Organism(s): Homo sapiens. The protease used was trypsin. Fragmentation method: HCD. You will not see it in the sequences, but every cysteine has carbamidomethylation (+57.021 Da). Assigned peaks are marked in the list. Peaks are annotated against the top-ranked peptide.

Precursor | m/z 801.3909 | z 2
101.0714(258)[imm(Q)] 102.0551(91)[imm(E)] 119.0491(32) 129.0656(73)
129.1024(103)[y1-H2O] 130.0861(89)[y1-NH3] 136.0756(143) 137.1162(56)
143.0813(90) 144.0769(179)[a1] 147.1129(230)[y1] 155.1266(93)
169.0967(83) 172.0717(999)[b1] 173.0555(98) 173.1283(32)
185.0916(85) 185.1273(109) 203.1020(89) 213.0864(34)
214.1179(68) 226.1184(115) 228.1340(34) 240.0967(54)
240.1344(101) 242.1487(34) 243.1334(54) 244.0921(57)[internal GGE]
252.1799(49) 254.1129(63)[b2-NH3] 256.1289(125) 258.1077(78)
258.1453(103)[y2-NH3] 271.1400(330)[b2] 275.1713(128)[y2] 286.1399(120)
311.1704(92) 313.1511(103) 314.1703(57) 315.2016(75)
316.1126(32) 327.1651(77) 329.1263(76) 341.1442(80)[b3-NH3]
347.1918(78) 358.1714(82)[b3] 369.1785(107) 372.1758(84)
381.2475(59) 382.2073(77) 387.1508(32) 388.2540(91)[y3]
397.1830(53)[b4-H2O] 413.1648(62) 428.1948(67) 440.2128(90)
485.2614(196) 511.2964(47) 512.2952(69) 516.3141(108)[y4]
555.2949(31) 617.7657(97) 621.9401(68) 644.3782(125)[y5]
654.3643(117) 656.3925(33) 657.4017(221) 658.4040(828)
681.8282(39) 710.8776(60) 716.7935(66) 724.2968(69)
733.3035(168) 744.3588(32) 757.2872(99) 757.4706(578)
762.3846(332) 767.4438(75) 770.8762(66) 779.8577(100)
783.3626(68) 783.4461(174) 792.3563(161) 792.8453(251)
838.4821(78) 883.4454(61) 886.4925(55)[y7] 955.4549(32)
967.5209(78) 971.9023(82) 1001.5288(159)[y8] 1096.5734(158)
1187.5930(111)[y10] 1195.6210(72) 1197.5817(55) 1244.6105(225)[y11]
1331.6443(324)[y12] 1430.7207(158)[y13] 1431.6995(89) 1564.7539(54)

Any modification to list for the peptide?
Yes, record carbamylation on the N-terminus.

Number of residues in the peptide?
Number of residues: 14.

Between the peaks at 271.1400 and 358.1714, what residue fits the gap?
The spacing comes out at 87.0314. That corresponds to serine (S), residue mass 87.0320.

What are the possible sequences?
1. [+43.0058]-QVSGGEDEIQQLQK (confidence 99%)

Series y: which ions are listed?
y1, y2, y3, y4, y5, y7, y8, y10, y11, y12 and y13.

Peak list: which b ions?
b1, b2 and b3.

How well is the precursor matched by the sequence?
Calc. m/z 801.3919, error -1.3 ppm.